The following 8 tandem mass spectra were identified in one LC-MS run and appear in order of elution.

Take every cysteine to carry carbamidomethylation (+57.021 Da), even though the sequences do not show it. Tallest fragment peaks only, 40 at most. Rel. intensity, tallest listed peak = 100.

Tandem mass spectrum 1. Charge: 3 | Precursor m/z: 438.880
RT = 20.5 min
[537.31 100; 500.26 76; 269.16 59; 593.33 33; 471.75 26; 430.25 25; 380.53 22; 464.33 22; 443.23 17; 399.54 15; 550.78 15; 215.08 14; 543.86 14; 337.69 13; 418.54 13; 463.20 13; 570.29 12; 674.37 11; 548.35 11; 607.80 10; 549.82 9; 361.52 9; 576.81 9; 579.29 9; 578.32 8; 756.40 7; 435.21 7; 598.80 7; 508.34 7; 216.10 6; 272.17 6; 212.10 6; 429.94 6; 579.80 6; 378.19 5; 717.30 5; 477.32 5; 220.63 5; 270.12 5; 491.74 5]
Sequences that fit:
#1 (carb)-GGGTGGPNHPPAPR: 0.99
Modified residues: carbamylation on the N-terminus | Molecular formula: C54H83N21O18 | Neutral mass: 1313.618 Da
Ion assignments:
ion	m/z
y2	272.17
y4 2+	220.63
y5	537.31
y5 2+	269.16
y6	674.37
y6 2+	337.69
y8 2+	443.23
y9 2+	471.75
y10 2+	500.26
y11 2+	550.78
y12 2+	579.29
y13 2+	607.80
b3	215.08
y10-NH3 2+	491.74
y12-H2O 2+	570.29
y13-H2O 2+	598.80
internal PN	212.10
internal GGT	216.10

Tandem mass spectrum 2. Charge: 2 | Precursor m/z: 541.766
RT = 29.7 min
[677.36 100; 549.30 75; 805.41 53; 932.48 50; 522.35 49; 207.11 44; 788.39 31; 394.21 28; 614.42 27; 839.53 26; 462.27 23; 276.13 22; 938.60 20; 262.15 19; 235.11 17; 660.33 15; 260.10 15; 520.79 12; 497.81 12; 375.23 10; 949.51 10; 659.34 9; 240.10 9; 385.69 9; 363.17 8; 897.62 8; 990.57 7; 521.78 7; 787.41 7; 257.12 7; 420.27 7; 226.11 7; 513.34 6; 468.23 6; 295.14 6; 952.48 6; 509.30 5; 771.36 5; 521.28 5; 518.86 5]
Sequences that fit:
#1 (carb)-SFQQSSLSR: 0.99
Modified residues: carbamylation on the N-terminus | Molecular formula: C44H71N15O17 | Neutral mass: 1081.517 Da
Ion assignments:
ion	m/z
y2	262.15
y3	375.23
y4	462.27
y5	549.30
y6	677.36
y7	805.41
y8	952.48
y6-H2O	659.34
y6-NH3	660.33
y7-H2O	787.41
y7-NH3	788.39
y7-H2O 2+	394.21
y8-NH3 2+	468.23
b2-H2O	260.10
internal QQ	257.12
internal FQ	276.13

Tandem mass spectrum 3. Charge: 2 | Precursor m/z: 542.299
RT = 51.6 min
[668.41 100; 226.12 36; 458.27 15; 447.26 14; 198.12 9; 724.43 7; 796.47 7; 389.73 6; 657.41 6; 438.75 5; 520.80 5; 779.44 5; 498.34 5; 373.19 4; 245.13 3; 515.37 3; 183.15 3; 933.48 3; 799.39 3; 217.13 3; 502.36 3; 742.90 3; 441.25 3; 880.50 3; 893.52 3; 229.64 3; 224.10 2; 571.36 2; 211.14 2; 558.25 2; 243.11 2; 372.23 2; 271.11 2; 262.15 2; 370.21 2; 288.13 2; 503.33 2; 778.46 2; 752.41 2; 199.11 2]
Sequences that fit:
#1 (carb)-FPQPIPVSR: 0.99
Modified residues: carbamylation on the N-terminus | Molecular formula: C50H78N14O13 | Neutral mass: 1082.583 Da
Ion assignments:
ion	m/z
y2	262.15
y4	458.27
y4 2+	229.64
y5	571.36
y6	668.41
y7	796.47
y8	893.52
y8 2+	447.26
b2	288.13
y4-NH3	441.25
y7-H2O	778.46
y7-NH3	779.44
y7-H2O 2+	389.73
y8-NH3 2+	438.75
internal PI-CO	183.15
internal PQ-CO	198.12
internal PI	211.14
internal PQ	226.12

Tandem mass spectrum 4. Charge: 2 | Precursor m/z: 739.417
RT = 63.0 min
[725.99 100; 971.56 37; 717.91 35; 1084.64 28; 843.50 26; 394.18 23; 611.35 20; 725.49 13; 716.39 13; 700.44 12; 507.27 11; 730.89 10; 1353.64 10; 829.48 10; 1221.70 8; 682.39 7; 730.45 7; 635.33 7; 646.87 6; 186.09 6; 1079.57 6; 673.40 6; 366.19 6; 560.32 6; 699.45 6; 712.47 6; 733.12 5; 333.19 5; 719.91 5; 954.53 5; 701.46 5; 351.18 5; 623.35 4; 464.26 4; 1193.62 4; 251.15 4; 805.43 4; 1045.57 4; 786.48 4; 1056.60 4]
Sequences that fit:
#1 (carb)-AAAHLQGLIQVASR: 0.99
Modified residues: carbamylation on the N-terminus | Molecular formula: C63H108N22O19 | Neutral mass: 1476.819 Da
Ion assignments:
ion	m/z
y3	333.19
y5	560.32
y6	673.40
y7	786.48
y8	843.50
y9	971.56
y10	1084.64
y11	1221.70
y11 2+	611.35
y12 2+	646.87
y13 2+	682.39
b2	186.09
b4	394.18
b5	507.27
b6	635.33
b8	805.43
y9-NH3	954.53
a4	366.19
internal HL	251.15

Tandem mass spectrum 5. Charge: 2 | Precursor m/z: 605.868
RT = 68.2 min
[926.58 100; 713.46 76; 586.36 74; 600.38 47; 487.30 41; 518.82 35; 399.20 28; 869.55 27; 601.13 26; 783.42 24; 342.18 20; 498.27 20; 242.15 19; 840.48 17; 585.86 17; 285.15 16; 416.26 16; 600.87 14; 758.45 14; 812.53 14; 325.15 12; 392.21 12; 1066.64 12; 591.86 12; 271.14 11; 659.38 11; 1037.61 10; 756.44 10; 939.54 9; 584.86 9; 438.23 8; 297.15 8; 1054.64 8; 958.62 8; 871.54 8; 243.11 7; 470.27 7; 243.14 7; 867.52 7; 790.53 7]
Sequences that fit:
#1 (carb)-LQGGVLLAQIR: 0.99
Modified residues: carbamylation on the N-terminus | Molecular formula: C53H95N17O15 | Neutral mass: 1209.721 Da
Ion assignments:
ion	m/z
y3	416.26
y4	487.30
y5	600.38
y6	713.46
y7	812.53
y8	869.55
y9	926.58
y10	1054.64
b2	285.15
b3	342.18
b4	399.20
b5	498.27
y4-NH3	470.27
y10-NH3	1037.61
b3-NH3	325.15
internal QI	242.15
internal QGG	243.11

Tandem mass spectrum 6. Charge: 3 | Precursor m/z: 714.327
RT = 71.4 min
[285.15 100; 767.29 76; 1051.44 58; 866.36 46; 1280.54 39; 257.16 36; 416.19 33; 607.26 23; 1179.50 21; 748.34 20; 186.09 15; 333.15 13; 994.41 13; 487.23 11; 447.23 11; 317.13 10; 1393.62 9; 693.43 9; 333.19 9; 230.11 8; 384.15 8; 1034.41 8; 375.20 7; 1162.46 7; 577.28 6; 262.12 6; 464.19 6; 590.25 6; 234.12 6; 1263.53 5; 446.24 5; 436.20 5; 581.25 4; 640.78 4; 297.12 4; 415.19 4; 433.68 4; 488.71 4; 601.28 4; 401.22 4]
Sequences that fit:
#1 (carb)-GALMANFLTQGQVCCNGTR: 0.99
Modified residues: carbamylation on the N-terminus | Molecular formula: C86H141N29O29S3 | Neutral mass: 2139.959 Da
Ion assignments:
ion	m/z
y3	333.19
y4	447.23
y5	607.26
y6	767.29
y6 2+	384.15
y7	866.36
y7 2+	433.68
y8	994.41
y9	1051.44
y10	1179.50
y10 2+	590.25
y11	1280.54
y11 2+	640.78
y12	1393.62
b3	285.15
b4	416.19
b5	487.23
b6	601.28
b7	748.34
y8-H2O 2+	488.71
y9-NH3	1034.41
y10-NH3	1162.46
y10-H2O 2+	581.25
a3	257.16
internal AN	186.09
internal TQ	230.11
internal NF-CO	234.12
internal NF	262.12
internal MAN	317.13
internal ANF	333.15
internal NFL	375.20
internal TQGQ	415.19
internal ANFL	446.24
internal MANF	464.19

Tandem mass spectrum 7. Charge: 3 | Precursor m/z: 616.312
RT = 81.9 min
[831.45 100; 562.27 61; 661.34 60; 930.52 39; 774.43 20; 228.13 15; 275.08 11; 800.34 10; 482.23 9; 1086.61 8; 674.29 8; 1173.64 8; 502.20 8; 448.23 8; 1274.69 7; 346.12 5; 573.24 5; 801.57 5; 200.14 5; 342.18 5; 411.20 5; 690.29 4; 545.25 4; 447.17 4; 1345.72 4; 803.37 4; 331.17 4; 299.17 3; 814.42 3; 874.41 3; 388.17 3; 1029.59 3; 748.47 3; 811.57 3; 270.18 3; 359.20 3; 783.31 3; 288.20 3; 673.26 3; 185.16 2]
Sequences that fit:
#1 (carb)-AINCATSGVVGLVNCLR: 0.99
Modified residues: carbamylation on the N-terminus | Molecular formula: C75H131N25O25S2 | Neutral mass: 1845.914 Da
Ion assignments:
ion	m/z
y2	288.20
y3	448.23
y4	562.27
y5	661.34
y5 2+	331.17
y6	774.43
y7	831.45
y8	930.52
y9	1029.59
y10	1086.61
y11	1173.64
y12	1274.69
y13	1345.72
b2	228.13
b3	342.18
b4	502.20
b5	573.24
b6	674.29
y4-NH3	545.25
y7-NH3	814.42
b8-H2O	800.34
a2	200.14
internal VGL	270.18
internal NC	275.08
internal NCA	346.12
internal INC	388.17
internal NCAT	447.17

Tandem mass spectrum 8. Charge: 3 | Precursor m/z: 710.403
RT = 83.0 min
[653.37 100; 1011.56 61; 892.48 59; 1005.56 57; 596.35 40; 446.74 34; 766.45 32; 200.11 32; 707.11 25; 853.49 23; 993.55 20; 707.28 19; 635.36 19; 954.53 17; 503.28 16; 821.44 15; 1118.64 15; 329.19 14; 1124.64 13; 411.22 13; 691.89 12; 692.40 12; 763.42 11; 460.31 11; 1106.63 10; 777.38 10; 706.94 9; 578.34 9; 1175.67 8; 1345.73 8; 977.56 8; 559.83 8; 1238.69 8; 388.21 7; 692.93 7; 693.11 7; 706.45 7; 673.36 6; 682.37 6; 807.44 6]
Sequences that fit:
#1 (carb)-RPPALGWALLGTSLGPGLGPR: 0.99
Modified residues: carbamylation on the N-terminus | Molecular formula: C97H157N29O25 | Neutral mass: 2128.187 Da
Ion assignments:
ion	m/z
y3	329.19
y6	596.35
y7	653.37
y8	766.45
y9	853.49
y10	954.53
y11	1011.56
y12	1124.64
b1	200.11
b5	578.34
b6	635.36
b7	821.44
b7 2+	411.22
b8	892.48
b8 2+	446.74
b9	1005.56
b9 2+	503.28
b10	1118.64
b10 2+	559.83
b11	1175.67
b13 2+	682.37
y11-H2O	993.55
y12-H2O	1106.63
b13-H2O	1345.73
b13-H2O 2+	673.36
b16-NH3 2+	807.44
a9	977.56

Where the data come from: This sample is of Homo sapiens origin. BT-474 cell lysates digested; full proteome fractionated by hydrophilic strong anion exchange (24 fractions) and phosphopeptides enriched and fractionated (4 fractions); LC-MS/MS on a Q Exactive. Sample details: strain: BT-474; material: cultured breast cancer cells; extract: full proteome, hydrophilic strong anion exchange fractionation; fraction: 1. Digestion enzyme: trypsin. Method used for fragmentation: HCD.